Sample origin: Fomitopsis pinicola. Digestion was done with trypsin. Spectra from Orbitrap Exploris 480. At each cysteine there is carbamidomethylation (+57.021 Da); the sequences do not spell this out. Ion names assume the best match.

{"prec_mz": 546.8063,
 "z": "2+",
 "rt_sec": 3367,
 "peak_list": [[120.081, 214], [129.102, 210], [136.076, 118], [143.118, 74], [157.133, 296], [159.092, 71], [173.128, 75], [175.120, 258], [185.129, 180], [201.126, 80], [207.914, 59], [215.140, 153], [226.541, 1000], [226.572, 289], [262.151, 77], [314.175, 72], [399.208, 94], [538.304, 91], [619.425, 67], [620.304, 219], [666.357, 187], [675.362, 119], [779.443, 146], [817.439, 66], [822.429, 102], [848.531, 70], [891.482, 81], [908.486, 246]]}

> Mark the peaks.
136.076	imm(Y)
157.133	a2
175.120	y1
185.129	b2
262.151	y2
314.175	b3
538.304	y4
666.357	y5
779.443	y6
908.486	y7

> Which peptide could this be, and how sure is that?
AIELQLYSR - 0.99

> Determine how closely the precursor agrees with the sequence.
Error +0.5 ppm vs. calculated m/z 546.8060.

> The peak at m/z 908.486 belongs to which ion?
The peak at m/z 908.486 is y7: the last 7 residues (ELQLYSR), charge 1+.

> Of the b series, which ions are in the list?
b2 and b3.

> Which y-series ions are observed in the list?
y1, y2, y4, y5, y6 and y7.